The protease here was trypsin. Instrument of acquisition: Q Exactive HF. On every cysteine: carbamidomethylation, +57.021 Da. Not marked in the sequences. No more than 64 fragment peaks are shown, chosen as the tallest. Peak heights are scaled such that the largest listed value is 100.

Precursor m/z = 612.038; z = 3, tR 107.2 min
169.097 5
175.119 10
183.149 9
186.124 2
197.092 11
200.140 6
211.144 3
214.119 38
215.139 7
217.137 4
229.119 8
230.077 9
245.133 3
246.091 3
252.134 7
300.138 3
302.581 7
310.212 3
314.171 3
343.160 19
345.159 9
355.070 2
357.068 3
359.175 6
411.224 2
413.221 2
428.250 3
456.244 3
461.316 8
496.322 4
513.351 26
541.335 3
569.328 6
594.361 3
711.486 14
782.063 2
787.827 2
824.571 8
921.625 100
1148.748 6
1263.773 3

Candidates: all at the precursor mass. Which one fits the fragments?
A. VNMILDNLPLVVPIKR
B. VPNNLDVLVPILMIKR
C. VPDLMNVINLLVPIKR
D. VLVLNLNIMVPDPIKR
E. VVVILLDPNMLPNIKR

The answer is A. A count of matched b and y ions gives 10 for A, 1 for B, 2 for C, 2 for D and 1 for E.

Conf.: 0.99
Marked peaks:
m/z 921.625: y(8)
m/z 214.119: b(2)
m/z 513.351: y(4)
m/z 343.160: int(LDN)
m/z 711.486: y(6)
m/z 197.092: b(2)-NH3
m/z 175.119: y(1)
m/z 183.149: int(LP-CO)
m/z 230.077: int(DN)
m/z 345.159: b(3)
m/z 824.571: y(7)
m/z 461.316: y(8)(2+)
m/z 229.119: int(LD)
m/z 359.175: int(NMI)
m/z 1148.748: y(10)
m/z 200.140: y(3)-NH3(2+)
m/z 217.137: int(MI-CO)
m/z 496.322: y(4)-NH3
m/z 1263.773: y(11)
m/z 246.091: int(NM)
m/z 456.244: int(ILDN)
m/z 310.212: int(PLV)
m/z 211.144: int(LP)
m/z 245.133: int(MI)
m/z 186.124: a(2)